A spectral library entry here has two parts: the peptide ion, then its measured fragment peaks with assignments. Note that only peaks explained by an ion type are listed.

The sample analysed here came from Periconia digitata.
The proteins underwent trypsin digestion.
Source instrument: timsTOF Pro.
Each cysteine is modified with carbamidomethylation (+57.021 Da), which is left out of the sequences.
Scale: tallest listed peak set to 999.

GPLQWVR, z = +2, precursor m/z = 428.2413
- 701.405; 999 = y5
- 588.319; 866 = y4
- 460.262; 432 = y3
- 571.298; 152 = y4-17
- 684.373; 86 = y5-17
- 798.450; 78 = y6
- 443.232; 70 = y3-17
Match confidence: highly likely, 95%

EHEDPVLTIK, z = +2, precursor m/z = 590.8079
- 1180.611; 999 = precursor
- 914.519; 237 = y8
- 670.440; 136 = y6
- 785.473; 115 = y7
- 511.176; 105 = b4
- 689.285; 86 = b6-18
- 493.160; 69 = b4-18
- 582.308; 66 = precursor-17^2+
- 707.292; 51 = b6
- 903.412; 39 = b8-18
- 526.284; 35 = y9^2+
- 361.237; 35 = y3
- 802.357; 28 = b7-18
- 393.248; 24 = y7^2+
- 382.132; 21 = internal-HED
- 921.422; 20 = b8
Match confidence: almost certain, 99%

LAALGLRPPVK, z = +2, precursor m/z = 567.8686
- 766.488; 999 = y7
- 950.616; 462 = y9
- 440.287; 252 = y4
- 879.569; 181 = y8
- 1021.666; 111 = y10
- 988.615; 96 = b10
- 709.465; 88 = y6
- 475.808; 60 = y9^2+
- 960.635; 52 = a10
Match confidence: almost certain, 99%